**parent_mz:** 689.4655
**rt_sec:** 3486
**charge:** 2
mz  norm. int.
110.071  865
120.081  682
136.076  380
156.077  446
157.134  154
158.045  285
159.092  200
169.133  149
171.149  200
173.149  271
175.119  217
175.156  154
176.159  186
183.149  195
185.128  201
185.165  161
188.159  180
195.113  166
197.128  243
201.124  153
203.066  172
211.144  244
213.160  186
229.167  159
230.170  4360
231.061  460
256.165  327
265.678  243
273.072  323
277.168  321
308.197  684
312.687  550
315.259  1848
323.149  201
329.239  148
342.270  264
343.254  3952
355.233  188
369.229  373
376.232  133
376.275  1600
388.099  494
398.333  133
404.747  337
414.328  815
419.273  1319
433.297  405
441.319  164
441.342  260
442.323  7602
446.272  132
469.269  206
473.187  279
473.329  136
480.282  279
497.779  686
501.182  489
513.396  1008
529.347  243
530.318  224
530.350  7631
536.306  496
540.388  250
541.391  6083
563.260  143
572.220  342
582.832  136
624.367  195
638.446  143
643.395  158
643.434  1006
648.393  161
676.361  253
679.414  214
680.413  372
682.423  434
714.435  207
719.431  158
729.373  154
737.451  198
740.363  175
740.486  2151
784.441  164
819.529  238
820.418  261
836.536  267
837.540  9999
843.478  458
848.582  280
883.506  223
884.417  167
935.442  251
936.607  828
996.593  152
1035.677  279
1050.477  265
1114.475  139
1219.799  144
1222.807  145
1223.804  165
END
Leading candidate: [TMT6plex]-IVVPPLPGK[TMT6plex]
Certainty: very strong, 99%
Not ruled out: -
PTMs: a TMT 6/10/11-plex tag on the N-terminus and a TMT 6/10/11-plex tag on K9
Formula: C61[13C]8H118N12[15N]2O14
Calculated mass: 1376.9161 Da
Error: +0.2 ppm
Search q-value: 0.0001
Protein match: Sorting nexin-12 (Snx12, O70493)
Protein's organism: Mus musculus
Measured neutral mass: 1376.916 Da
Peak assignments: internal VP-CO at 169.13, internal PL-CO at 183.15, internal PP at 195.11, internal VP at 197.13, internal PL at 211.14, cleaved tag at 230.17, internal PPL at 308.20, a1 at 315.26, b1 at 343.25, y1 at 376.28, a2 at 414.33, y6^2 at 419.27, y2 at 433.30, b2 at 442.32, a3 at 513.40, y3 at 530.35, b3 at 541.39, b4 at 638.45, y4 at 643.43, y5 at 740.49, y6 at 837.54, b6 at 848.58, y7 at 936.61, y8 at 1035.68

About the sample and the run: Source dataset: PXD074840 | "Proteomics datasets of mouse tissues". Sample species: Mus musculus. Experimental condition: strain: C57BL/6N; sex: male and female mixed in TMT set. The protease here was trypsin. For these measurements the instrument was Orbitrap Exploris 240 and fragmentation was done by HCD.